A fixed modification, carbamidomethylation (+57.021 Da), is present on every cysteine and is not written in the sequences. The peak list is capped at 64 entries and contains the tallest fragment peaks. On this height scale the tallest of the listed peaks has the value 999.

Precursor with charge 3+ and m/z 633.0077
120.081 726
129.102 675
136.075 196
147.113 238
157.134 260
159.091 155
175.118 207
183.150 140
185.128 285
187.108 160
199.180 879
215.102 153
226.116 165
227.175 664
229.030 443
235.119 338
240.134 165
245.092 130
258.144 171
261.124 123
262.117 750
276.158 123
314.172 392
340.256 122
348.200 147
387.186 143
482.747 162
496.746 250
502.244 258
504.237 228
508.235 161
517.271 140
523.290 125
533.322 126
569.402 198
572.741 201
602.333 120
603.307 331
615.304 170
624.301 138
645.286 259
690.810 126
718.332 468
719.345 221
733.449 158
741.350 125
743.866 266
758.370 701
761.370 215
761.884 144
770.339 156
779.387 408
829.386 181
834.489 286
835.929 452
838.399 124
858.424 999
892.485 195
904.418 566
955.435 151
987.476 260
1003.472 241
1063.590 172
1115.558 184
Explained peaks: 858.424 y(8), 199.180 a(2), 129.102 y(1)-H2O, 227.175 b(2), 835.929 y(15)^2, 779.387 y(14)^2, 314.172 internal-LAE, 743.866 y(13)^2, 987.476 y(9), 147.113 y(1), 761.370 y(7), 892.485 y(16)^2, 1115.558 y(10), 258.144 y(2)-H2O, 387.186 y(3)-H2O, 276.158 y(2), 340.256 b(3)
Interpretation: LLLAELEKEPGGEIEEK
ID confidence: 99%
Mods: none
Precursor mass error: -4.2 ppm
Bonds covered: 10 of 16
Protein: Inositol hexakisphosphate and diphosphoinositol-pentakisphosphate kinase 1 (PPIP5K1, Q6PFW1)
Position in protein: 450-466
Neutral mass: 1896.001 Da
Residues whose order the peaks leave open: E5-E7, G11-E15

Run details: Taxon: Homo sapiens. Conditions of this sample: material: frontal cortex; clinical group: Alzheimer's disease. Cleaved with trypsin. Acquisition details: instrument Orbitrap Eclipse, fragmentation HCD.